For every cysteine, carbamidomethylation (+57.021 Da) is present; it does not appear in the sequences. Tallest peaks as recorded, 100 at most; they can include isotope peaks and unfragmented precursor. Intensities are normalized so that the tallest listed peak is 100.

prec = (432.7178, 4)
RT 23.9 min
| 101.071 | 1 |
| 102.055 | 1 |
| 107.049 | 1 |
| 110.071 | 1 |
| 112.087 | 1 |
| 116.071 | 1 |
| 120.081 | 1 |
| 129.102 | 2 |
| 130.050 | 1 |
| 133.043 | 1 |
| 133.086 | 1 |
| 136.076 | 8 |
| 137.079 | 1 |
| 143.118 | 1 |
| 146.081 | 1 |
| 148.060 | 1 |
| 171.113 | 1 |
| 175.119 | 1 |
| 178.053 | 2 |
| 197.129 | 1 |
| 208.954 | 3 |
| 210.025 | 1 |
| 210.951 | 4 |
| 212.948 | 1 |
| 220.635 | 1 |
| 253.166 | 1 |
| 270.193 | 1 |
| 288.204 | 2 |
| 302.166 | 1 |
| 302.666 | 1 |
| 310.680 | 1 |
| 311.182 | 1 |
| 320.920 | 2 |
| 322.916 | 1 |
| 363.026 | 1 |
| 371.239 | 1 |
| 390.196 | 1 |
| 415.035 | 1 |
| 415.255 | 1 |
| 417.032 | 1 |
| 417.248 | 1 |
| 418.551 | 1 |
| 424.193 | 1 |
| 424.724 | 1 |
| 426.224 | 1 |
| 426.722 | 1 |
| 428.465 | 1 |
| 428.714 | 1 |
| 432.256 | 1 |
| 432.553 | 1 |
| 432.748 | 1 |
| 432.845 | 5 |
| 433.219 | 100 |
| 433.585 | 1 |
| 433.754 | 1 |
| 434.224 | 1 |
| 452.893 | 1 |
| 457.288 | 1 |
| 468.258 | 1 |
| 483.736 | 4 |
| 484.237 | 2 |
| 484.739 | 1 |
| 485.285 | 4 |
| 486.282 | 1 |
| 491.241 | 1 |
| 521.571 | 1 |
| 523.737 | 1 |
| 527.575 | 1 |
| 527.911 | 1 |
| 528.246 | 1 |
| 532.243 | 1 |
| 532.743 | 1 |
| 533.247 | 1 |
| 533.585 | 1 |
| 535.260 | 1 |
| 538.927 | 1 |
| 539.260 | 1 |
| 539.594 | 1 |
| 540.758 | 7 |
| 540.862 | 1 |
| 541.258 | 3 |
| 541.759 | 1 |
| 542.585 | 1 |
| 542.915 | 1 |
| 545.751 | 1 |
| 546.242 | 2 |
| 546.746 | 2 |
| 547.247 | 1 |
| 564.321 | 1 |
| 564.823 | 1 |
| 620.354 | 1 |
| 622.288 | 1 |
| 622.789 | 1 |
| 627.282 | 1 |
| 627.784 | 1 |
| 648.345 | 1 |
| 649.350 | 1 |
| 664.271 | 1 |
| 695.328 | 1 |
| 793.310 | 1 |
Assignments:
  102.055 immonium E
  112.087 immonium R-NH3
  136.076 immonium Y
  137.079 immonium Y M+1
  175.119 y1+
  253.166 b2-NH3+
  270.193 b2+
  288.204 y2+
  371.239 b3+
  417.248 y3+
  426.224 y6++
  426.722 y6++ M+1
  428.465 prec-NH3++++
  428.714 prec-NH3++++ M+1
  457.288 a4+
  468.258 b4-NH3+
  483.736 y7++
  484.237 y7++ M+1
  484.739 y7++ M+2
  485.285 b4+
  532.243 y8-NH3++
  532.743 y8-NH3++ M+1
  535.260 int. RTNY
  538.927 y12+++
  539.260 y12+++ M+1
  539.594 y12+++ M+2
  540.758 y8++
  541.258 y8++ M+1
  541.759 y8++ M+2
  620.354 a5+
  622.288 y9++
  622.789 y9++ M+1
  648.345 b5+
  649.350 b5+ M+1
  695.328 y5+
Possible peptides:
#1 IRTNYNDRYDEIR | 99%
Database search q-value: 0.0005
Source protein: Large ribosomal subunit protein eL8 (RPL7A, P62424)
Protein's organism: Homo sapiens
Order taken from the database: Y9-D10

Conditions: The sample is from Homo sapiens. Human ileum-derived organoids with doxycycline-inducible NEUROG3 were differentiated into enteroendocrine cells to study prohormone processing. CRISPR-Cas9 knockouts of hormone-processing proteases (PCSK1, PCSK2, PCSK1/PCSK2, CPE, CPB1 and others) were compared with parental and wild-type sibling clones by peptidomics of intracellular lysates and stimulated secretomes, in technical triplicates. The sample: genotype: wild type. The peptides were measured without protease digestion. Acquisition was done on Orbitrap Exploris 480.